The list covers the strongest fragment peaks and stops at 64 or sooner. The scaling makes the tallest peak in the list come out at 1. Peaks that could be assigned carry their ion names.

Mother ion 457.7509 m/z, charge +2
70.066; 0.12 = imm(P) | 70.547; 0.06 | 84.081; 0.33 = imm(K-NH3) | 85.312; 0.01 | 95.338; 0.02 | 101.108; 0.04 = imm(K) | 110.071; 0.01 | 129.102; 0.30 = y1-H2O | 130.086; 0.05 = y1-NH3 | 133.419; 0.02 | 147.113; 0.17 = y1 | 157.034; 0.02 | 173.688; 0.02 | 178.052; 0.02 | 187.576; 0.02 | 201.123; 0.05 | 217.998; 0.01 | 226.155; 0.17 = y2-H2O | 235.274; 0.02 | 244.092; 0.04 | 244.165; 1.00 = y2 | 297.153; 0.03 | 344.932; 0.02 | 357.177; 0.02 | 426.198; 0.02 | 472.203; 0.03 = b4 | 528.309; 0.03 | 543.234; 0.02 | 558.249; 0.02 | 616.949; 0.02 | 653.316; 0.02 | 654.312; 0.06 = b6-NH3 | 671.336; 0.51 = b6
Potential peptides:
1. [Carbamidomethyl]-DTTPAKPK (low, 40%)
2. KANELDPK (very low, 10%)
3. D[Carbamidomethyl]TTPAKPK (very low, 10%)

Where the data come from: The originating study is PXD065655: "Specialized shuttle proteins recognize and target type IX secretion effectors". Sample organism: Flavobacterium johnsoniae. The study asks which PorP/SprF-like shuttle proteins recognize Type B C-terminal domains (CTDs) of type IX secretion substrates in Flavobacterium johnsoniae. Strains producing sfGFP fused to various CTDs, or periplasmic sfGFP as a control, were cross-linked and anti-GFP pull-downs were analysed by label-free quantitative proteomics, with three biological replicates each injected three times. The sample: strain: CJ1827 (streptomycin-resistant derivative of ATCC 17061); material: cell lysate; medium: Casitone Yeast Extract (CYE); extract: anti-GFP co-immunoprecipitation after DSSO cross-linking. The protease used was trypsin. The measurements were made on Q Exactive Plus. Fragment m/z values are singly charged equivalents where a charge could be assigned, and as recorded otherwise.